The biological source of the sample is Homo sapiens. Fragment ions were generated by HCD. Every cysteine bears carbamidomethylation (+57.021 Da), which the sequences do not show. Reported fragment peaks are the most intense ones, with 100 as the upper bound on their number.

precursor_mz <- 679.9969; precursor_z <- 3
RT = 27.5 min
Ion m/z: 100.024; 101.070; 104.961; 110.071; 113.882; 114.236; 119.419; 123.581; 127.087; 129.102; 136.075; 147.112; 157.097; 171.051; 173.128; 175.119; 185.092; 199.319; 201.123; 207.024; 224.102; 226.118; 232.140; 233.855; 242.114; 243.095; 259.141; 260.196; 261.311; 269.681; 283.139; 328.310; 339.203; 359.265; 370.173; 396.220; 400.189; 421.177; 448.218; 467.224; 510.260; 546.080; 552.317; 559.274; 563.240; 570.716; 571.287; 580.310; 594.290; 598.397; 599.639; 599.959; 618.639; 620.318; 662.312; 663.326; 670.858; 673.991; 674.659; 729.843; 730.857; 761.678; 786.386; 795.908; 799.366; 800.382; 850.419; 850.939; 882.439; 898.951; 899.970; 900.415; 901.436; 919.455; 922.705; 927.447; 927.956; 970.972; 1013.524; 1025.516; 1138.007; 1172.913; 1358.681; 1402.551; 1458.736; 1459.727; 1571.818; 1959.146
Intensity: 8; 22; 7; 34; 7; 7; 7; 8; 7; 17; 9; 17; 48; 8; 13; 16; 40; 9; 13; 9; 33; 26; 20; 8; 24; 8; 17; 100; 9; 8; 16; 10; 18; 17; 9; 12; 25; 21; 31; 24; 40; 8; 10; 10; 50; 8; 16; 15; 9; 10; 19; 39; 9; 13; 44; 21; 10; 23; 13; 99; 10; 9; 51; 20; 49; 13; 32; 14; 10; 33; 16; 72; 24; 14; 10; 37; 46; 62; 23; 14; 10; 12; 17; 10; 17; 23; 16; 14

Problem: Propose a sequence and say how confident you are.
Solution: PSGPQLTSEQLTHVDSEGR 99%

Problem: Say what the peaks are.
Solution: 729.843 [y13^2], 900.415 [y8], 970.972 [y18^2], 786.386 [y14^2], 563.240 [y5], 799.366 [y7], 157.097 [a2], 927.956 [y17^2+i], 662.312 [y6], 185.092 [b2], 927.447 [y17^2], 110.071 [imm(H)], 224.102 [b3-H2O], 898.951 [y16^2], 850.419 [y15^2], 448.218 [y4], 226.118 [int. PQ], 400.189 [y7^2], 242.114 [b3], 467.224 [b5], 1459.727 [b14-NH3+i], 673.991 [p-H2O^3], 101.070 [imm(Q)], 232.140 [y2], 339.203 [int. PQL], 1458.736 [b14-NH3], 1358.681 [b13-H2O], 283.139 [int. GPQ], 571.287 [y10^2], 175.119 [y1], 580.310 [b6], 552.317 [a6], 370.173 [int. SGPQ], 618.639 [y17^3]